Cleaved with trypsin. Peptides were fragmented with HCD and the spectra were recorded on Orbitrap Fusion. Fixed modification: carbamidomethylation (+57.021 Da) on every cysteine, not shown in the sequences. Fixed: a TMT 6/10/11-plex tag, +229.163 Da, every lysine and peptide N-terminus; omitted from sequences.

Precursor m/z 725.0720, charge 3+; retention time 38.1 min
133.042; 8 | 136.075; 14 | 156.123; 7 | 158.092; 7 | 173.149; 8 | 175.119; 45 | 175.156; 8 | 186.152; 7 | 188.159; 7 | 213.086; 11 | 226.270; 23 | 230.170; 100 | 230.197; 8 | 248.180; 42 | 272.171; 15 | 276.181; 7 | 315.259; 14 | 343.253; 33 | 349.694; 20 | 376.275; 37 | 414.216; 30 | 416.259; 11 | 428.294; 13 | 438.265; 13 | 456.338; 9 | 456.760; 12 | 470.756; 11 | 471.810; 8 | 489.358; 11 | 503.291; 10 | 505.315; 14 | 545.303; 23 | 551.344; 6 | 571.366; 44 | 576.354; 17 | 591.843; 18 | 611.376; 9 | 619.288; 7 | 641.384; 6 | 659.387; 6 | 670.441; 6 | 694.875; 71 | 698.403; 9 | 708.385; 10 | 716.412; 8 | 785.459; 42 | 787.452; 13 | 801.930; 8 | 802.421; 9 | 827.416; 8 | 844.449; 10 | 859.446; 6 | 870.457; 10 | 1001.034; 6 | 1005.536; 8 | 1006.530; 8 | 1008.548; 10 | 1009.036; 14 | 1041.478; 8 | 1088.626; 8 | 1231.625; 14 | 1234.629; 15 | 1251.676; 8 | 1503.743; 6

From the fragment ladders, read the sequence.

The uncharged mass of the precursor at m/z 725.0720 (3+) is 2172.194 Da.

y series from the C-terminal end, starting value H2O + H+ (19.018):
y1 175.119: +156.101 = R
y? 416.259: +241.140 = a gap that could be L/I + Q
y? 545.303: +129.044 = E
y? 1088.626: +543.323 = a gap that could be K(+229.16) + W
y? 1251.676: +163.050 = Y
The gap from the last y ion to the whole peptide (MH+) is 921.53, which corresponds to an unresolved gap

b ladder (N-terminus first), start = proton (1.007):
b1 343.253: +342.246 = L/I with the terminal +229.16
b2 456.338: +113.085 = L/I
b3 571.366: +115.028 = D
b4 670.441: +99.075 = V
b5 785.459: +115.018 = possibly D

Across the two ladders, b 785.459 to the complement of y 1251.676: 137.07 = H

So far the sequence reads LLDV[115.018]HY[543.323]E[241.140]R, with masses in place of the unread parts. Mass does not tell L from I, so L stands for either.

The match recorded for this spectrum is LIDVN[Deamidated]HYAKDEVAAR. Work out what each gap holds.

The gap of 115.018 is N[Deamidated], calculated 115.027.
The gap of 543.323 is AK[TMT6plex]D, calculated 543.322.
The gap of 241.140 is VAA, calculated 241.143.
Total: 2172.194 Da calculated, 2172.194 Da from the precursor.

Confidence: 0.99
Peak assignments: 136.075: imm. Y, 158.092: y1-NH3, 175.119: y1, 230.170: tag ion, 315.259: a1, 343.253: b1, 416.259: y4, 456.338: b2, 545.303: y5, 571.366: b3, 670.441: b4, 694.875: y10 2+, 785.459: b5, 801.930: y12 2+, 859.446: y13 2+, 870.457: b11-H2O 2+, 1088.626: y8, 1251.676: y9